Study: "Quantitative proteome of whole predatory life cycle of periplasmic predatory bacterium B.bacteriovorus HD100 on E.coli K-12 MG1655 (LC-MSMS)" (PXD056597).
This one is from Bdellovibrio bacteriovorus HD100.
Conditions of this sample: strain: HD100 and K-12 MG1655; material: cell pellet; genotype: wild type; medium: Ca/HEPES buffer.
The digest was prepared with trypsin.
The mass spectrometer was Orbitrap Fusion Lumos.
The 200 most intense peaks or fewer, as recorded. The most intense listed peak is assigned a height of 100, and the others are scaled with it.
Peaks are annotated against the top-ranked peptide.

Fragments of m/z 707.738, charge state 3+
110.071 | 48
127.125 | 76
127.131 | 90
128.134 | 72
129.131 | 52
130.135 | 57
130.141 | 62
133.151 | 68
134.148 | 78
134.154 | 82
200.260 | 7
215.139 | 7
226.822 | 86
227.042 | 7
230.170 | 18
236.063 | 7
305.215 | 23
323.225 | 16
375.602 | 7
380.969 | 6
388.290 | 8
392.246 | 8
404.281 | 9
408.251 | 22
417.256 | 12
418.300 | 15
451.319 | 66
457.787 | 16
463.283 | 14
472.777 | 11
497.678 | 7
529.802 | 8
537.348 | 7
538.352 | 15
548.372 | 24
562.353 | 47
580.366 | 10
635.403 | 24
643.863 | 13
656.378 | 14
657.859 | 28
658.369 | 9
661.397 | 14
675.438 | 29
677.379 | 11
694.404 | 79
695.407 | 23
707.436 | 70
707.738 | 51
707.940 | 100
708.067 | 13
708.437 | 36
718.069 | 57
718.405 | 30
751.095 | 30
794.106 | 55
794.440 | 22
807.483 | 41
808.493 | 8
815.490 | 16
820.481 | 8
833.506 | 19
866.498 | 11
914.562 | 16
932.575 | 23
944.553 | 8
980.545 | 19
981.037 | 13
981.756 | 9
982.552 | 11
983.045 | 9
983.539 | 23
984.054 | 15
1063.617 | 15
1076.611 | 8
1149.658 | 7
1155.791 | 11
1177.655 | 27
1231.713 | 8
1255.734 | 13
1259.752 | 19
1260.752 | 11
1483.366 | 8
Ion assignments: 451.319 -> y1+, 580.366 -> y2+, 694.404 -> y3+, 807.483 -> y4+, 944.553 -> y5+, 472.777 -> y5++, 529.802 -> y6++, 392.246 -> b1+, 463.283 -> b2+, 562.353 -> b3+, 675.438 -> b4+, 833.506 -> b6+, 932.575 -> b7+, 1063.617 -> b8+, 1177.655 -> b9+, 657.859 -> b10++, 677.379 -> y3-NH3+, 815.490 -> b6-H2O+, 914.562 -> b7-H2O+, 1149.658 -> a9+, 707.738 -> p+++, 110.071 -> imm H, 305.215 -> whole tag, 127.125 -> reporter ion, 127.131 -> reporter ion, 128.134 -> reporter ion, 129.131 -> reporter ion, 130.135 -> reporter ion, 130.141 -> reporter ion, 133.151 -> reporter ion, 134.148 -> reporter ion, 134.154 -> reporter ion, 695.407 -> y3+ 13C, 708.067 -> p+++ 13C, 808.493 -> y4+ 13C
Assignment: (+304.21)-SAVIGTVMNHINEK(+304.21) (0.99)
Share of listed intensity explained: 57%; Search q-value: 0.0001; From protein: Uncharacterized protein (Bd2429, Q6MKG4); Protein positions: 398-411; Protein's organism: Bdellovibrio bacteriovorus; Precursor neutral mass: 2120.192 Da